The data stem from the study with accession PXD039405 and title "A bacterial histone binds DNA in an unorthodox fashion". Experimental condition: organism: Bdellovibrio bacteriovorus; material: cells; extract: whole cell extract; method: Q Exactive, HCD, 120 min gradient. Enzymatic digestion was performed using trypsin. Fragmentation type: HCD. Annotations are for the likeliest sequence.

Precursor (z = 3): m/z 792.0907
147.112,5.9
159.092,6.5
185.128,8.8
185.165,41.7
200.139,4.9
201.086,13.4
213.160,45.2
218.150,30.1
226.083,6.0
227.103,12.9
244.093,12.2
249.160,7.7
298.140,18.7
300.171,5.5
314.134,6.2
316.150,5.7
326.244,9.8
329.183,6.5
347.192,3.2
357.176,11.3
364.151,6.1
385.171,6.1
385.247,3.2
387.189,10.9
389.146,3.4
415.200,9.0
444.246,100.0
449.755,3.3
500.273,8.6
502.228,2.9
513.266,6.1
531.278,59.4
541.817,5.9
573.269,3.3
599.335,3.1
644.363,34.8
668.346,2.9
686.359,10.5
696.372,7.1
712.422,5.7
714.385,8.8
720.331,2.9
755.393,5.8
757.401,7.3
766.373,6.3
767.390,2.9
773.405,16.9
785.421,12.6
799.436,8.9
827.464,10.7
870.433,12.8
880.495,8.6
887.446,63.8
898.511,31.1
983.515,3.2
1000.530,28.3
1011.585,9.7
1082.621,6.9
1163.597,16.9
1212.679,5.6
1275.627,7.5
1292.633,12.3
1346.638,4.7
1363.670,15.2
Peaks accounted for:
- 147.11: y1
- 159.09: Imm-W
- 185.13: internal LA
- 185.17: a2
- 200.14: y2-H2O
- 201.09: internal AE
- 213.16: b2
- 218.15: y2
- 226.08: internal NE-H2O
- 227.10: internal PE
- 244.09: internal NE
- 298.14: internal PEA
- 300.17: internal LW
- 314.13: internal SPE
- 316.15: internal DSL
- 326.24: b3
- 329.18: y3-H2O
- 347.19: y3
- 357.18: internal LNE
- 364.15: internal AEY
- 385.17: internal SPEA
- 385.25: internal SLAI
- 387.19: internal DSLA
- 389.15: internal WDS
- 415.20: internal LWD
- 444.25: y4
- 502.23: internal LWDS
- 513.27: y5-H2O
- 531.28: y5
- 644.36: y6
- 696.37: b6-H2O
- 714.39: b6
- 755.39: y7-H2O
- 773.41: y7
- 827.46: b7
- 870.43: y8-NH3
- 880.50: b8-H2O
- 887.45: y8
- 898.51: b8
- 983.52: y9-NH3
- 1000.53: y9
- 1011.59: b9
- 1082.62: b10
- 1163.60: y10
- 1275.63: y11-NH3
- 1292.63: y11
- 1346.64: y12-NH3
- 1363.67: y12
Leading candidate: IVLWDSLAIAEYLNELSPEAK
Confidence: 0.99
Modified residues: none
Molecular formula: C110H172N24O34
Mass error: +1.5 ppm
Share of listed intensity explained: 89%
Protein: Glutathione S-transferase family protein (gst, Q6MIC7)
Residues: 72-92
Organism: Bdellovibrio bacteriovorus
Order not fixed by the main ion series: I1-V2, W4-S6